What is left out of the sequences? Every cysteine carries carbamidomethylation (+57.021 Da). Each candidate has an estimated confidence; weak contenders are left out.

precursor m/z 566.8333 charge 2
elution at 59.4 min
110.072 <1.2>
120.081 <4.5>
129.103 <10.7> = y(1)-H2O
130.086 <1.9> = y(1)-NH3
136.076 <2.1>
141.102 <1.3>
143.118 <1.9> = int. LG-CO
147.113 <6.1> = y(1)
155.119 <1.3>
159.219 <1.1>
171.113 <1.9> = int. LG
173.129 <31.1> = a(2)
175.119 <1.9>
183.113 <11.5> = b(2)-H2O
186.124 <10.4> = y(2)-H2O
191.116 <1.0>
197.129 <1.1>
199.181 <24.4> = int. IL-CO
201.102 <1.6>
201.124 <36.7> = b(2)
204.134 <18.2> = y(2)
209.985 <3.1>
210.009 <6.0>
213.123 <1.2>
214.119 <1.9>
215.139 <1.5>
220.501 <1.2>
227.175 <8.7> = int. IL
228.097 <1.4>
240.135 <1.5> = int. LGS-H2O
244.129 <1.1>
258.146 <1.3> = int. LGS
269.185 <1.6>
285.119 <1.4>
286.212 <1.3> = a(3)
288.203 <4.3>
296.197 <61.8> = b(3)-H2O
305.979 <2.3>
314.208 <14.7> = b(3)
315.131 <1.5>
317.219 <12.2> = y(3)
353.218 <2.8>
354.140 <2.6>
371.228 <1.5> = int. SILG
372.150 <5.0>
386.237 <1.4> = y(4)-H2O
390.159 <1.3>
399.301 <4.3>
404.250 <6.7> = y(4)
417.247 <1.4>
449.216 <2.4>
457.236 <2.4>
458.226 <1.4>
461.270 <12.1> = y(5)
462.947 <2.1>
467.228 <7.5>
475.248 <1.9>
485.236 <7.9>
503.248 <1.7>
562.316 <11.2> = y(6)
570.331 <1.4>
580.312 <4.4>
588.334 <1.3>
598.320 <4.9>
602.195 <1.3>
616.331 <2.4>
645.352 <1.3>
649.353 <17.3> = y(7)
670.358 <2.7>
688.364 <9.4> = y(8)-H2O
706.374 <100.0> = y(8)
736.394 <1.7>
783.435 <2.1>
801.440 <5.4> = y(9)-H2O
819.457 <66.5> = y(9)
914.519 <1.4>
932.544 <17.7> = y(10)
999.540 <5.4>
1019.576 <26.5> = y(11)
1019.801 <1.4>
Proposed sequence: ISILGSTGSIGK - 99%
Mods: none
Calculated monoisotopic mass: 1131.6499 Da
Precursor mass error: +1.9 ppm
Protein's organism: Clostridioides difficile
Measured neutral mass: 1131.652 Da
Order taken from the database: none

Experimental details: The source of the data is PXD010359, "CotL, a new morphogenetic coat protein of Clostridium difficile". The material is from Clostridioides difficile 630. Experimental condition: strain: 630; material: spores; extract: total spore proteins, urea 8 M. The sample was digested using trypsin. MS2 spectra: HCD, acquired on Q Exactive HF.